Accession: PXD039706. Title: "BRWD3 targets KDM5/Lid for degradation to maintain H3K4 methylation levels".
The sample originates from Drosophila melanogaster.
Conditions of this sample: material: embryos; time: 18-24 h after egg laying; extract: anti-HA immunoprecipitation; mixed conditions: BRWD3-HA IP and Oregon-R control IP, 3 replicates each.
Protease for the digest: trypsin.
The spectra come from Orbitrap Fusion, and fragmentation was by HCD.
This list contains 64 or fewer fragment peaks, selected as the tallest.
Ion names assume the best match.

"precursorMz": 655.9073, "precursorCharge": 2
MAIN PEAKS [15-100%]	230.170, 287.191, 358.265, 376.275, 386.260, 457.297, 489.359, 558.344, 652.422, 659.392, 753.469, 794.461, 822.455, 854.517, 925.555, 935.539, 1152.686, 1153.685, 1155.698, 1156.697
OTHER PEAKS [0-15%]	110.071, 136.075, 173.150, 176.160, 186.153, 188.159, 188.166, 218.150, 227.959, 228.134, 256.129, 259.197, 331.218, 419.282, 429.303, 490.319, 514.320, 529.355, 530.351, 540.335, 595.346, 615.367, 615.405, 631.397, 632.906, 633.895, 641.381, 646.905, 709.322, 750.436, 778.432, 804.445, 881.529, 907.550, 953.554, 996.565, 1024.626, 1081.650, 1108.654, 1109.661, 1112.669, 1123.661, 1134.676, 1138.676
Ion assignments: y(1) +K[+229.1629] = 376.275, y(2) +L = 489.359, y(3) +Y = 652.422, y(4) +T = 753.469, y(5) +T = 854.517, y(6) +A = 925.555, y(7) +V = 1024.626, b(1) +[+229.1629]-G = 287.191, b(2) +V = 386.260, b(3) +A = 457.297, b(4) +T = 558.344, b(5) +T = 659.392, b(6) +Y = 822.455, b(7) +L = 935.539, y(6)-H2O = 907.550, b(4)-H2O = 540.335, b(5)-H2O = 641.381, b(6)-H2O = 804.445, a(1) = 259.197, a(2) = 358.265, a(3) = 429.303, a(4) = 530.351, a(5) = 631.397, a(6) = 794.461, precursor-H2O^2 = 646.905, imm. Y = 136.075, tag ion = 230.170
Best match: [+229.1629]-GVATTYLK[+229.1629]
Reliability: confident, 99%
Close rivals: -
Mods: a TMT 6/10/11-plex tag on the N-terminus and a TMT 6/10/11-plex tag on K8; Calculated monoisotopic mass: 1309.8011 Da; Mass error: -0.8 ppm; Matched intensity: 69%; Measured neutral mass: 1309.800 Da; Residues whose order the peaks leave open: none